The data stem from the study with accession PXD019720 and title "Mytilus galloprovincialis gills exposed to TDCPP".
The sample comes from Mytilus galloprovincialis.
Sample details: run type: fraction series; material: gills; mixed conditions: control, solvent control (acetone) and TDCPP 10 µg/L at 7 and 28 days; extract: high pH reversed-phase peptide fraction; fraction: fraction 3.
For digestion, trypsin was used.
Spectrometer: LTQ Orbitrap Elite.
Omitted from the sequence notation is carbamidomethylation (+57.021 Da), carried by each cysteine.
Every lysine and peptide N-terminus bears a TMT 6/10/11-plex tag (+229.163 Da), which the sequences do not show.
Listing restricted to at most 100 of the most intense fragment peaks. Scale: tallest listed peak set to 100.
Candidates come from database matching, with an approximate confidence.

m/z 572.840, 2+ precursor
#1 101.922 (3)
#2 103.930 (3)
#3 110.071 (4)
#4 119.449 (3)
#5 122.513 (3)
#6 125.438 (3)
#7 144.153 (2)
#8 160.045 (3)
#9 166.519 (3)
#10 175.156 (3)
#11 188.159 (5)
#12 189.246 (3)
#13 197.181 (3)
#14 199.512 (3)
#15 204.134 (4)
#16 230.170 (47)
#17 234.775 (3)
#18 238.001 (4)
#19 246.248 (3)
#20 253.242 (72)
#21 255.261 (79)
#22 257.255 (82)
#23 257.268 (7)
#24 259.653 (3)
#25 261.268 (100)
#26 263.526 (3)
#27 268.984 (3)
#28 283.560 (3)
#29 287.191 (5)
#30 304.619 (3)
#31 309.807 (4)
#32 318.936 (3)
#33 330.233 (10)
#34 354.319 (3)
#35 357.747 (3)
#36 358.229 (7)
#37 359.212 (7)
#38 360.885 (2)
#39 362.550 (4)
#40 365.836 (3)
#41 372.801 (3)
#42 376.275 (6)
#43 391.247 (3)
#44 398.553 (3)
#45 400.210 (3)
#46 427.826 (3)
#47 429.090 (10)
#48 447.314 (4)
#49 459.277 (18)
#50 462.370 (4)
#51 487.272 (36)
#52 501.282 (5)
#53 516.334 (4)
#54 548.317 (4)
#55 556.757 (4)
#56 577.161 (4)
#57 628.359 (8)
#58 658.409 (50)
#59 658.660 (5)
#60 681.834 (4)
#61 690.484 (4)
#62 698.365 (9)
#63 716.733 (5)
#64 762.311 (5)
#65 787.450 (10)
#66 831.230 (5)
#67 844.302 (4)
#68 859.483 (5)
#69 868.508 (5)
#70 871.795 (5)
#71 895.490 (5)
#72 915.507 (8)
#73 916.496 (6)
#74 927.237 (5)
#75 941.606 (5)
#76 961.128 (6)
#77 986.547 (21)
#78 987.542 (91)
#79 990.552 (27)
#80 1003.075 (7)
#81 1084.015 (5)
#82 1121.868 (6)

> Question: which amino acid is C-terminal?
K (lysine).

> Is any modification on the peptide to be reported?
No reportable modification.

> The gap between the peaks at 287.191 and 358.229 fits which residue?
Delta = 71.038; match: alanine (A) (residue mass 71.037).

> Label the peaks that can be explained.
ion	m/z
y1 +K	376.28
y2 +A	447.31
y4 +PN	658.41
y5 +E	787.45
b1 +G	287.19
b2 +A	358.23
b3 +E	487.27
b5 +PN	698.37
a2	330.23
a3	459.28
intact tag	230.17

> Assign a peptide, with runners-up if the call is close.
GAEPNAK
Match probability: 0.85
Other candidates: something else (confidence 0.15)

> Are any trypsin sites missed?
No.

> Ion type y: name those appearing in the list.
y1, y2, y4 and y5.